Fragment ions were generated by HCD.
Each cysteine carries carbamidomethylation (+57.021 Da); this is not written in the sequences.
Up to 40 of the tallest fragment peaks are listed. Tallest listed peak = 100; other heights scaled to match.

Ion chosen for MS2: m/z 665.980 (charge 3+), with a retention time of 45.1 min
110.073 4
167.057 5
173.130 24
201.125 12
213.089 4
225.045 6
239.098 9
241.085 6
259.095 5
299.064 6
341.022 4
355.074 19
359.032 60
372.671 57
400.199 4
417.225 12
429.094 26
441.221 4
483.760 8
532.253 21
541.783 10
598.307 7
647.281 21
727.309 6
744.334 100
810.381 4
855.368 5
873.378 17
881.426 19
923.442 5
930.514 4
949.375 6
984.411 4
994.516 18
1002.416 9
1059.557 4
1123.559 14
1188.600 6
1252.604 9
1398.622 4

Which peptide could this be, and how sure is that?
* SLLM[+15.9949]HPDALEEPDDQNR [very strong, 99%]

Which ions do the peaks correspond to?
110.073 is imm(H), 173.130 is a2, 201.125 is b2, 213.089 is internal PD, 241.085 is internal EE-H2O, 259.095 is internal EE, 372.671 is y6(2+), 400.199 is y3-NH3, 417.225 is y3, 441.221 is b8(2+), 532.253 is y4, 598.307 is b5, 647.281 is y5, 727.309 is y6-NH3, 744.334 is y6, 855.368 is y7-H2O, 873.378 is y7, 881.426 is b8, 930.514 is b9-CH4SO, 984.411 is y8-H2O, 994.516 is b9, 1002.416 is y8, 1059.557 is b10-CH4SO, 1123.559 is b10, 1188.600 is b11-CH4SO, 1252.604 is b11, 1398.622 is y12